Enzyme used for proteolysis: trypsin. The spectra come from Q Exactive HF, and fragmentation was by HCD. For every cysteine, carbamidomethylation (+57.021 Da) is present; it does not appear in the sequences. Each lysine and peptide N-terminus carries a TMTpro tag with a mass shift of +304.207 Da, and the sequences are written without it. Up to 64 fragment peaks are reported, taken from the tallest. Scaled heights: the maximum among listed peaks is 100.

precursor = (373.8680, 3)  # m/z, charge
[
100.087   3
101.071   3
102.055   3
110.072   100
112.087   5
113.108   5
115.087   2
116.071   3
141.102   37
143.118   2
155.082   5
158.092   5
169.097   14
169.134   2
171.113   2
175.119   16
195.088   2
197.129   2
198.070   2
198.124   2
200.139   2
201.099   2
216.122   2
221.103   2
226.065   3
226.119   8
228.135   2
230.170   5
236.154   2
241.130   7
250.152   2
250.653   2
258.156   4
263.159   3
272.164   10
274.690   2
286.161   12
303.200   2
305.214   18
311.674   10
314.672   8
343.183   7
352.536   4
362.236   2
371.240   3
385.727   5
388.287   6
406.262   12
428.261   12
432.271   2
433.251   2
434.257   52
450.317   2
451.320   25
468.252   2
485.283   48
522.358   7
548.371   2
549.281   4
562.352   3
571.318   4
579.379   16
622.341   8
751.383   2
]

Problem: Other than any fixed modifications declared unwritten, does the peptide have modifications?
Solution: Yes: oxidation on M6.

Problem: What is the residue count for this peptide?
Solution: Its length is 7 residues.

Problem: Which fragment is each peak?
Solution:
110.072: imm(H)
434.257: b(1)
485.283: y(5)-CH4SO
305.214: tag ion
175.119: y(1)
286.161: b(2)(2+)
406.262: a(1)
428.261: y(4)-CH4SO
314.672: b(3)(2+)
622.341: y(6)-CH4SO
343.183: b(4)(2+)
158.092: y(1)-NH3
112.087: imm(R-NH3)
258.156: y(2)-CH4SO
549.281: y(5)
352.536: prec-CH4SO(3+)
571.318: b(2)
102.055: imm(E)
371.240: y(3)-CH4SO
228.135: GGI internal

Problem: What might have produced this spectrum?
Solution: EHGGIM[Oxidation]R, 0.95

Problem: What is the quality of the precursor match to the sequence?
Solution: We calculate m/z 373.8682, so the error is -0.5 ppm.

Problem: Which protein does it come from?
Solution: NADH dehydrogenase [ubiquinone] 1 alpha subcomplex subunit 9, mitochondrial (At2g20360, Q9SK66), residues 173 to 179.

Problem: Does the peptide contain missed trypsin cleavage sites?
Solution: No missed sites.